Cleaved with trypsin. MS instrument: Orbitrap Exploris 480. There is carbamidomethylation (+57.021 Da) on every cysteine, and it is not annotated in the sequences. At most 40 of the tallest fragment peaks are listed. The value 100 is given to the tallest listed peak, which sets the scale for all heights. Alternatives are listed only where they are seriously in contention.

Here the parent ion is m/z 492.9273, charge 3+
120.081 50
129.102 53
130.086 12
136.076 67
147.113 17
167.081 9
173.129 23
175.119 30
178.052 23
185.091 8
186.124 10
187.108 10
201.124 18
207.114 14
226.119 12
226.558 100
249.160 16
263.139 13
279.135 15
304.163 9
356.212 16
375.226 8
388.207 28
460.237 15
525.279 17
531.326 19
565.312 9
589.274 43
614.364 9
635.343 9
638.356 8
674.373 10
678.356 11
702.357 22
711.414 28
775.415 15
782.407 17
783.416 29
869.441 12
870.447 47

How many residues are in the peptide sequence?
The peptide has 13 residues.

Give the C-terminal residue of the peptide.
Arginine [R].

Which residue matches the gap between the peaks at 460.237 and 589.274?
It works out to 129.037, which fits glutamate (E) (residue mass 129.043).

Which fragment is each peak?
175.119 is y1, 531.326 is y5, 678.356 is y6, 775.415 is y7, 388.207 is y7^2+, 460.237 is b4, 589.274 is b5, 702.357 is b6, 614.364 is y6-CH4SO, 711.414 is y7-CH4SO, 356.212 is y7-CH4SO^2+, 525.279 is b5-CH4SO

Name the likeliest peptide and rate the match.
RGM[+15.9949]VELPM[+15.9949]GVTVR
Estimated confidence: 0.99

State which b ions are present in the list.
b4, b5 and b6.